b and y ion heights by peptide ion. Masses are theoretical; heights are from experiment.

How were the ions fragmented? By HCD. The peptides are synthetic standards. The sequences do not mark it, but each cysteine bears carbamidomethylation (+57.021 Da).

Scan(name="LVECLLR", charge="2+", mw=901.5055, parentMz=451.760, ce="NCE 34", mz_array=[175.119,213.160,288.203,401.287,502.233,561.318,690.360,789.429], intensity_array=[25,11,7,7,1,24,100,28], ann=["y1","b2","y2","y3","b4","y4","y5","y6"])

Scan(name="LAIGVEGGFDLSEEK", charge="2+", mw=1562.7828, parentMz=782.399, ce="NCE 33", mz_array=[147.113,185.128,276.155,298.213,355.234,405.198,492.230,605.314,720.341,867.409,924.431,981.452,1110.495,1209.563,1266.585,1288.642,1379.669], intensity_array=[29,60,13,5,18,10,45,40,22,11,26,100,93,20,96,5,15], ann=["y1","b2","y2","b3","b4","y3","y4","y5","y6","y7","y8","y9","y10","y11","y12","b13","y13"])

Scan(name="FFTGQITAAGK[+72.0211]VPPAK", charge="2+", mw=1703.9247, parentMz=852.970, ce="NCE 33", mz_array=[147.113,295.144,315.203,396.192,412.255,511.324,581.272,768.461,839.499,910.536,1011.583,1124.667,1309.747], intensity_array=[18,15,11,7,100,6,3,8,11,13,30,10,5], ann=["y1","b2","y3","b3","y4","y5","b5","y7","y8","y9","y10","y11","y13"])

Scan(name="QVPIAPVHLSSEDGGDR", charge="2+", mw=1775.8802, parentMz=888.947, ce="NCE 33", mz_array=[175.119,228.134,325.187,404.189,536.736,634.797,670.315,775.384,822.322,935.406,1072.465,1268.587,1339.624,1549.760], intensity_array=[68,28,13,51,30,53,52,78,36,43,24,100,16,56], ann=["y1","b2","b3","y4","y10++","y12++","y13++","y15++","y8","y9","y10","y12","y13","y15"])

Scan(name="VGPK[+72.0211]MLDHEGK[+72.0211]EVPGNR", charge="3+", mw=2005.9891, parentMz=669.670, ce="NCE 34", mz_array=[157.097,175.119,222.122,346.183,443.236,542.305,597.797,655.310,671.347,711.852,777.372,782.887,871.463,877.431,925.957,928.485,954.468,1057.527,1194.586,1309.613], intensity_array=[12,40,10,5,100,26,17,16,24,11,31,10,7,16,14,45,9,18,8,10], ann=["b2","y1","y4++","y3","y4","y5","y10++","y11++","y6","y12++","y13++","b13++","y7","y14++","y15++","y8","y16++","y9","y10","y11"])

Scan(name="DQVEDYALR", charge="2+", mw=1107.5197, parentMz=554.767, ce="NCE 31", mz_array=[175.119,244.093,288.203,319.169,343.161,359.240,472.204,497.254,522.303,637.330,766.373,865.441,934.415,993.500], intensity_array=[86,64,3,9,100,4,3,1,21,13,34,34,1,1], ann=["y1","b2","y2","y5++","b3","y3","b4","y8++","y4","y5","y6","y7","b8","y8"])

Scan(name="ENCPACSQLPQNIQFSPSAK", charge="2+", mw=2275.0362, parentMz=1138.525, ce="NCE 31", mz_array=[147.113,305.182,402.235,404.123,489.267,608.820,636.335,764.394,877.478,1016.983,1060.419,1216.632,1329.716,1544.807,1640.716,1704.837], intensity_array=[8,2,40,7,38,10,38,13,20,4,13,100,21,7,5,10], ann=["y1","y3","y4","b3","y5","y11++","y6","y7","y8","y18++","b9","y11","y12","y14","b14","y15"])